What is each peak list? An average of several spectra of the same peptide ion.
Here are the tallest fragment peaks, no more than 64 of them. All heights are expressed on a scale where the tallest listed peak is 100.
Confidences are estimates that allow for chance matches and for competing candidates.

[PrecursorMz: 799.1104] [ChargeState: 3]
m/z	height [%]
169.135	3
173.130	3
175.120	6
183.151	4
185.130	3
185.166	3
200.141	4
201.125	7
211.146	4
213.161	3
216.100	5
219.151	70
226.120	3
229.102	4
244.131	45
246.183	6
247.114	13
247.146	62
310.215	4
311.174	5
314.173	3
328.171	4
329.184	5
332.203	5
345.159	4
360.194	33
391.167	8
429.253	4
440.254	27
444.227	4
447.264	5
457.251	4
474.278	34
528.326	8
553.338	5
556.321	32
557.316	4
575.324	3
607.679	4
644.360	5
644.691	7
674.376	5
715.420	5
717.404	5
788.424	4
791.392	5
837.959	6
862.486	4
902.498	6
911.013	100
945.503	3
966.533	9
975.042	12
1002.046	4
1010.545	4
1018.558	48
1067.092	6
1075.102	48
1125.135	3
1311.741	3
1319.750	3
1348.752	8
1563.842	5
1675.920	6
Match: FVLSQPANARPKEIEQLPMVK
Assignment confidence: 0.99
Mods: none
Formula: C108H179N29O30S
Residues whose order the peaks leave open: F1-V2, A7-R10, P11-E15, Q16-L17, P18-M19, V20-K21
Identified fragments: 911.013 -> y(16)^2, 219.151 -> a(2), 247.146 -> b(2), 1075.102 -> y(19)^2, 1018.558 -> y(18)^2, 474.278 -> y(4), 360.194 -> y(3)-NH3, 975.042 -> y(17)^2, 966.533 -> y(17)-NH3^2, 201.125 -> internal LS, 902.498 -> y(16)-NH3^2, 246.183 -> y(2), 216.100 -> internal SQ, 311.174 -> internal LSQ-H2O, 329.184 -> internal LSQ, 447.264 -> b(4), 715.420 -> y(6), 457.251 -> y(4)-NH3, 862.486 -> y(15)^2, 429.253 -> b(4)-H2O, 557.316 -> b(5)-H2O, 229.102 -> internal PM, 328.171 -> internal PMV, 211.146 -> internal LP, 183.151 -> internal LP-CO, 226.120 -> internal QP, 1311.741 -> y(11), 173.130 -> internal LS-CO, 575.324 -> b(5), 185.166 -> internal VL-CO, 213.161 -> internal VL

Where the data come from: The sample was obtained from Escherichia coli. MS2 fragmentation method: HCD.